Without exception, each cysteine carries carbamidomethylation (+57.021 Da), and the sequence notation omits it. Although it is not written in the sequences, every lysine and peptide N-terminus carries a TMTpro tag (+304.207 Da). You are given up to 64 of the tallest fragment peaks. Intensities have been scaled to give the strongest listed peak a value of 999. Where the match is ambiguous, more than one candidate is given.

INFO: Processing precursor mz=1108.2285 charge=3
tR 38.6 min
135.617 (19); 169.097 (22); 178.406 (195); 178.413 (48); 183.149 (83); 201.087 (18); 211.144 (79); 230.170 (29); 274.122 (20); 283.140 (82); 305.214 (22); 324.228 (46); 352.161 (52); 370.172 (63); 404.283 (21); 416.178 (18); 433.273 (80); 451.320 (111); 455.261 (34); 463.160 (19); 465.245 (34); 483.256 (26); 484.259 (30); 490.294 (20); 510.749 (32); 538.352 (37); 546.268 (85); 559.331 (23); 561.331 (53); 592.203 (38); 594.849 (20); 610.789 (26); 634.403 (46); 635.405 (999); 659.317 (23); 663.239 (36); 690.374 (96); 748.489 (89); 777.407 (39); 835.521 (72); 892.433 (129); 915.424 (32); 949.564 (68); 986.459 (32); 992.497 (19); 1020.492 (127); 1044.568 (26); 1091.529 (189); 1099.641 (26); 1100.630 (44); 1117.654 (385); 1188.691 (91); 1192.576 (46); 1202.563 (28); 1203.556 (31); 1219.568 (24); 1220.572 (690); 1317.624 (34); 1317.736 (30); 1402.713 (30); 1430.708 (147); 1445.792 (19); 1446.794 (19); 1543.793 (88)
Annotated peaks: 451.320 [y1+ +K], 538.352 [y2+ +S], 635.405 [y3+ +P], 748.489 [y4+ +L], 835.521 [y5+ +S], 949.564 [y6+ +N], 1117.654 [y8+ +PA], 559.331 [y8++], 1188.691 [y9+ +A], 594.849 [y9++], 1317.736 [y10+ +E], 1445.792 [y12+ +GA], 433.273 [b1+ +Q], 490.294 [b2+ +G], 561.331 [b3+ +A], 690.374 [b4+ +E], 777.407 [b5+ +S], 892.433 [b6+ +D], 1020.492 [b7+ +Q], 1091.529 [b8+ +A], 1220.572 [b9+ +E], 1317.624 [b10+ +P], 1430.708 [b11+ +I], 1543.793 [b12+ +I], 1099.641 [y8-H2O+], 1100.630 [y8-NH3+], 1202.563 [b9-H2O+], 1203.556 [b9-NH3+], 992.497 [a7+], 1192.576 [a9+], 1402.713 [a11+], 169.097 [int(AP)], 183.149 [int(PI-CO)], 201.087 [int(AE)], 211.144 [int(PI)], 274.122 [int(IC)], 283.140 [int(PAN)], 324.228 [int(PII)], 370.172 [int(PANS)], 483.256 [int(PANSL)], 484.259 [int(PIIC)], 305.214 [cleaved tag], 1446.794 [y12+ M+1]
Suggested sequence: QGAESDQAEPIICSSGAEAPANSLPSK (0.99)
PTMs: only the fixed ones; Mass error: -0.2 ppm; Bonds covered: 22 of 26; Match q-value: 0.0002; Protein: Mitochondrial antiviral-signaling protein (MAVS, Q7Z434); Location: 271-297; Order taken from the database: C13-S15, G16-A17, P20-A21

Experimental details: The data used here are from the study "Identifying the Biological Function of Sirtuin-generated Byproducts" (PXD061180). Origin (species): Homo sapiens. Sample conditions: strain: HCT116; material: cell lysate; extract: soluble fraction after 48-58 °C heat gradient; multiplexed treatments: water control, O-acetyl-ADP-ribose, ADP-ribose, nicotinamide, NAD, AMP (1 mM each). Proteolysis: trypsin. Mass spectrometer Orbitrap Fusion Lumos, fragmentation HCD.